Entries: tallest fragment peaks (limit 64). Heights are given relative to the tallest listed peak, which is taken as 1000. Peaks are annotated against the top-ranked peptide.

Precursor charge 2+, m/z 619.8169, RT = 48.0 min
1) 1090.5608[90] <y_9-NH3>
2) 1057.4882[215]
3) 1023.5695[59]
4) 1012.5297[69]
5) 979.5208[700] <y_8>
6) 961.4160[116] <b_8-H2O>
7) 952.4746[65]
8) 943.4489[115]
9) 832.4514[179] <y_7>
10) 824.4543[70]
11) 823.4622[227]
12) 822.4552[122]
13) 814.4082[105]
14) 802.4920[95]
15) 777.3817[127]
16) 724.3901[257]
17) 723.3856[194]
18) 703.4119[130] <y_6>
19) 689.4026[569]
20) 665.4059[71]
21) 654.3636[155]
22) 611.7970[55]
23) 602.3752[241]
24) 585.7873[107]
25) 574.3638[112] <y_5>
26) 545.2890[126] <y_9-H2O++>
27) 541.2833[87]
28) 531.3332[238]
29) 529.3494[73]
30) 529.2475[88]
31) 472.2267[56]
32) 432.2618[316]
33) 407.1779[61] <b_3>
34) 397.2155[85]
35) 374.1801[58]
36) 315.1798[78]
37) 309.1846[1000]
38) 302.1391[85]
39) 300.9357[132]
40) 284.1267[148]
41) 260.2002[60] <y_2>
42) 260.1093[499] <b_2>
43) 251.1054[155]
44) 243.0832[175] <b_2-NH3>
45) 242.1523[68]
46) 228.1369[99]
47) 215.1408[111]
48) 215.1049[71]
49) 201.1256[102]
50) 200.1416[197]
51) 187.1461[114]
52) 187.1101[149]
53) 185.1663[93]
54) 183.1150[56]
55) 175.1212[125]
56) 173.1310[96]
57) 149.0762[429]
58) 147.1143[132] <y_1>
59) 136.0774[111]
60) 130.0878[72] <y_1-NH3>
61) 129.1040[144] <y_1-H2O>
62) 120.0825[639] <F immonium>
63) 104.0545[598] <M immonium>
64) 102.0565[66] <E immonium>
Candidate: MQFEESNLLK
Match confidence: 99%
Mass error: +14.5 ppm; Matched intensity: 35%; Backbone bonds with an ion: 6 of 9; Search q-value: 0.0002; Measured neutral mass: 1237.619 Da

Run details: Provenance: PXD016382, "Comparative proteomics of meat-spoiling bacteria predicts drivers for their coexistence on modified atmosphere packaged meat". The sample: material: bacterial cells; medium: meat simulation medium; time: exponential growth phase. Proteins were digested with trypsin. Instrument and fragmentation method: Q Exactive HF-X, HCD.